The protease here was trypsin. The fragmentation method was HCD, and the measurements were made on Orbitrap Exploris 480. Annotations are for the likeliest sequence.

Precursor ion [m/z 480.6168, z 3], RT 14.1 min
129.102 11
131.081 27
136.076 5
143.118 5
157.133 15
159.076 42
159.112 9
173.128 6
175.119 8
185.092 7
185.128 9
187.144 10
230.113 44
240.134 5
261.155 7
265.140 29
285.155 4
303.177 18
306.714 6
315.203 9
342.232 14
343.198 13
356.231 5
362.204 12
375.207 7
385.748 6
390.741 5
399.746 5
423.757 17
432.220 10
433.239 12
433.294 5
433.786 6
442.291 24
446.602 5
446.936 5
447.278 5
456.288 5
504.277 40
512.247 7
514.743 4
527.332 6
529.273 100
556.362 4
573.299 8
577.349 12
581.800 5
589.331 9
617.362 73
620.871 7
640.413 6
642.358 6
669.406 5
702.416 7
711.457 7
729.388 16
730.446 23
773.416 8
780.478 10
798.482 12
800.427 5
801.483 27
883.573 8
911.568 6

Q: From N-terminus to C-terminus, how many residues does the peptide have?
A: It contains 12 residues.

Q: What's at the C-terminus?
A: Arginine, symbol R.

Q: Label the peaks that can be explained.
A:
175.12: y1 +R
303.18: y2 +Q
432.22: y3 +E
529.27: y4 +P
265.14: y4²⁺
642.36: y5 +L
729.39: y6 +S
800.43: y7 +A
527.33: b4
640.41: b5 +L
711.46: b6 +A
356.23: b6²⁺
798.48: b7 +S
399.75: b7²⁺
911.57: b8 +L
456.29: b8²⁺
512.25: y4-NH3
780.48: b7-H2O
390.74: b7-H2O²⁺
447.28: b8-H2O²⁺
883.57: a8

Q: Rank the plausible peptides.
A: LRKELASLPEQR
Reliability: near certain